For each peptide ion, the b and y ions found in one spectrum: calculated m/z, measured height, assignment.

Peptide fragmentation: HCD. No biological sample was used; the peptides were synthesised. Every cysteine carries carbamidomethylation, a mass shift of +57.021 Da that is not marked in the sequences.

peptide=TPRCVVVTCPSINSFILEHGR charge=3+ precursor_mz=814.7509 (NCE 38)
(175.119, 720) = y1|(199.108, 130) = b2|(232.140, 270) = y2|(307.658, 150) = b5 2+|(357.192, 110) = b6 2+|(369.199, 940) = y3|(498.242, 530) = y4|(611.326, 810) = y5
(614.308, 440) = b5|(713.376, 960) = b6|(724.410, 590) = y6|(812.445, 620) = b7|(871.478, 400) = y7|(913.492, 340) = b8|(958.510, 610) = y8|(1072.553, 1000) = y9
(1185.637, 240) = y10|(1272.670, 230) = y11|(1369.722, 310) = y12

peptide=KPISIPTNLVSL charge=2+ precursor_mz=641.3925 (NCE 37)
(132.102, 300) = y1|(219.134, 850) = y2|(226.155, 80) = b2|(318.202, 40) = y3|(318.708, 20) = b6 2+|(339.239, 200) = b3|(369.231, 10) = b7 2+|(482.795, 120) = b9 2+
(539.355, 920) = b5|(737.456, 120) = b7|(743.430, 10) = y7|(851.499, 1000) = b8|(964.583, 520) = b9|(1063.651, 100) = b10

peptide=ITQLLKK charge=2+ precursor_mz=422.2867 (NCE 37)
(147.113, 390) = y1|(215.139, 230) = b2|(275.208, 730) = y2|(343.198, 1000) = b3|(365.745, 120) = y6 2+|(388.292, 440) = y3|(456.282, 200) = b4|(501.376, 430) = y4
(629.434, 240) = y5|(730.482, 880) = y6

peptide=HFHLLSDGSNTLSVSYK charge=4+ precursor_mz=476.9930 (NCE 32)
(147.113, 170) = y1|(199.108, 30) = y3 2+|(211.600, 20) = b3 2+|(268.142, 60) = b4 2+|(285.135, 120) = b2|(292.158, 40) = y5 2+|(310.176, 190) = y2|(324.684, 70) = b5 2+
(332.163, 20) = b9 3+|(368.200, 40) = b6 2+|(397.208, 400) = y3|(399.224, 20) = y7 2+|(403.860, 20) = b11 3+|(422.194, 160) = b3|(425.714, 140) = b7 2+|(454.225, 220) = b8 2+
(496.277, 160) = y4|(497.741, 190) = b9 2+|(535.278, 240) = b4|(554.762, 170) = b10 2+|(583.309, 1000) = y5|(585.786, 20) = y11 2+|(605.286, 100) = b11 2+|(648.362, 150) = b5
(696.393, 180) = y6|(735.394, 30) = b6|(797.440, 40) = y7|(850.421, 40) = b7|(907.442, 60) = b8|(994.474, 70) = b9|(1108.517, 20) = b10

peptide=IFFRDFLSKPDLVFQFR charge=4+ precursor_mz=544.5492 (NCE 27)
(175.119, 20) = y1|(261.160, 100) = b2|(299.161, 110) = y4 2+|(322.187, 90) = y2|(348.695, 10) = y5 2+|(450.246, 210) = y3|(493.938, 20) = b12 3+|(511.277, 120) = y8 2+
(575.324, 10) = y9 2+|(589.990, 20) = y14 3+|(597.314, 570) = y4|(618.840, 50) = y10 2+|(639.012, 860) = y15 3+|(675.382, 30) = y11 2+|(679.356, 30) = b5|(683.861, 100) = b11 2+
(688.035, 1000) = y16 3+|(696.383, 70) = y5|(740.403, 220) = b12 2+|(789.938, 80) = b13 2+|(809.467, 30) = y6|(826.425, 70) = b6|(924.494, 10) = y7|(939.509, 90) = b7
(1021.547, 80) = y8|(1026.541, 50) = b8

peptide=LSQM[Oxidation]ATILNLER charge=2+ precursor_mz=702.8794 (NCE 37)
(175.119, 550) = y1|(201.123, 90) = b2|(304.162, 180) = y2|(329.182, 130) = b3|(417.246, 190) = y3|(476.217, 70) = b4|(531.289, 510) = y4|(644.373, 1000) = y5
(757.457, 660) = y6|(858.504, 870) = y7|(929.541, 1000) = y8|(1076.577, 130) = y9|(1204.635, 10) = y10

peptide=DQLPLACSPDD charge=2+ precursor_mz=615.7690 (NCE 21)
(134.045, 80) = y1|(244.093, 820) = b2|(249.072, 40) = y2|(346.124, 1000) = y3|(357.177, 670) = b3|(433.157, 880) = y4|(454.230, 90) = b4|(567.314, 240) = b5
(593.187, 480) = y5|(638.351, 450) = b6|(664.224, 370) = y6|(777.308, 40) = y7|(798.381, 540) = b7|(874.361, 950) = y8|(885.413, 370) = b8|(987.445, 60) = y9
(1097.493, 30) = b10

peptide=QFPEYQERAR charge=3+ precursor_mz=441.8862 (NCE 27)
(175.119, 20) = y1|(276.134, 20) = b2|(402.257, 10) = y3|(411.714, 140) = y6 2+|(476.236, 140) = y7 2+|(524.762, 1000) = y8 2+|(598.296, 30) = y9 2+

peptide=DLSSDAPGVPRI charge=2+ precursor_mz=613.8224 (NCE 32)
(229.118, 230) = b2|(316.150, 70) = b3|(319.703, 100) = y6 2+|(385.256, 300) = y3|(484.324, 20) = y4|(518.209, 20) = b5|(541.346, 80) = y5|(589.246, 30) = b6
(638.398, 1000) = y6|(709.436, 400) = y7|(824.462, 180) = y8|(911.495, 220) = y9|(998.527, 380) = y10

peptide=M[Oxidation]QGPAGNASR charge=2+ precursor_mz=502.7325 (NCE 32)
(175.119, 50) = y1|(262.151, 40) = y2|(276.101, 280) = b2|(333.123, 140) = b3|(333.188, 60) = y3|(336.675, 120) = y7 2+|(447.231, 50) = y4|(504.252, 240) = y5
(575.290, 130) = y6|(672.342, 640) = y7|(729.364, 1000) = y8|(857.422, 50) = y9

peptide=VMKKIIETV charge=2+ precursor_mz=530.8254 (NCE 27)
(118.086, 250) = y1|(219.134, 840) = y2|(231.116, 300) = b2|(348.177, 110) = y3|(357.241, 20) = b6 2+|(359.211, 40) = b3|(415.771, 250) = y7 2+|(421.762, 130) = b7 2+
(461.261, 60) = y4|(472.286, 690) = b8 2+|(481.291, 760) = y8 2+|(487.306, 90) = b4|(574.345, 20) = y5|(600.390, 230) = b5|(702.440, 260) = y6|(713.474, 720) = b6
(830.535, 1000) = y7|(842.517, 590) = b7|(943.565, 240) = b8|(961.575, 280) = y8

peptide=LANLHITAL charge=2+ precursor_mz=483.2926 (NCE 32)
(132.102, 1000) = y1|(185.128, 430) = b2|(203.139, 370) = y2|(299.171, 130) = b3|(304.187, 60) = y3|(412.255, 60) = b4|(549.314, 690) = b5|(554.330, 190) = y5
(662.398, 220) = b6|(763.446, 280) = b7|(781.457, 190) = y7|(834.483, 310) = b8|(852.494, 300) = y8

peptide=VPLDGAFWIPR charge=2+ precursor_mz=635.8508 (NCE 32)
(175.119, 40) = y1|(197.128, 250) = b2|(272.172, 290) = y2|(310.213, 30) = b3|(385.256, 120) = y3|(425.239, 80) = b4|(553.298, 20) = b6|(571.335, 220) = y4
(586.317, 900) = y10 2+|(718.404, 340) = y5|(789.441, 120) = y6|(846.462, 500) = y7|(886.446, 10) = b8|(961.489, 1000) = y8|(1074.573, 670) = y9|(1171.626, 170) = y10

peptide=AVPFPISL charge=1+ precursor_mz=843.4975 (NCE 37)
(171.113, 160) = b2|(219.134, 390) = y2|(268.166, 180) = b3|(332.218, 160) = y3|(429.271, 1000) = y4|(576.339, 180) = y5|(673.392, 70) = y6